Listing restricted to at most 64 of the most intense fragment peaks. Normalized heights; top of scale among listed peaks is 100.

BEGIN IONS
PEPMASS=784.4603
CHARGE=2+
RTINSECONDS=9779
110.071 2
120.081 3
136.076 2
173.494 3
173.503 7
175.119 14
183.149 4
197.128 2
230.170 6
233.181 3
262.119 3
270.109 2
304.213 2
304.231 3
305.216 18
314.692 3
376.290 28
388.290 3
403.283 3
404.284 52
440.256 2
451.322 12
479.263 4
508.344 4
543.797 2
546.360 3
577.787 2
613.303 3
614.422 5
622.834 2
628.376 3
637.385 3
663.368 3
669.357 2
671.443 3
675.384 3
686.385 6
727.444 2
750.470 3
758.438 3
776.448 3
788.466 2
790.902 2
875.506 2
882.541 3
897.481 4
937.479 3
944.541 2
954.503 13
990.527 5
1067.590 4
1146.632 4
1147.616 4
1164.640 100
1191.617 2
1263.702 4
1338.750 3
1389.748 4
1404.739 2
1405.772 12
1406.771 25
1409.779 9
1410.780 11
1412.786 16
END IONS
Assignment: [TMTpro]-VPIGPNPVLSDR
Confidence: very strong
PTMs: a TMTpro tag on the N-terminus | Formula: C64[13C]7H119N17[15N]2O20 | Error: +0.4 ppm | Cleavages seen: 6 of 11 | Order taken from the database: P5-N6, P7-D11
Fragment annotation: 1164.640 (y11); 404.284 (b1); 376.290 (a1); 305.216 (cleaved tag); 175.119 (y1); 954.503 (y9); 686.385 (y6); 614.422 (b3); 897.481 (y8); 479.263 (int PIGPN); 1067.590 (y10); 1146.632 (y11-H2O); 1147.616 (y11-NH3); 671.443 (b4); 882.541 (b6); 937.479 (y9-NH3); 197.128 (int PV); 669.357 (y6-NH3)
Looks chimeric with: [TMTpro]-VSHVSTGGGASLELLEGK[TMTpro]/3 at m/z 783.78, with 451.322 (y1); 508.344 (y2); 628.376 (b3); 637.385 (y3); 727.444 (b4); 750.470 (y4)

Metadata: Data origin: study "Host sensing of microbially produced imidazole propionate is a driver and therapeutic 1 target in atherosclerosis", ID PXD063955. Species sampled: Mus musculus. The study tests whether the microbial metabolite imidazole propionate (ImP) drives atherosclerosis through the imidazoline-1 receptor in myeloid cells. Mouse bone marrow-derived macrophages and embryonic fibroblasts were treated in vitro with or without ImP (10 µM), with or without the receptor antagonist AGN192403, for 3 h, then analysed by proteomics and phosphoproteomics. Digestion: trypsin. Run on Orbitrap Fusion, fragmented with HCD.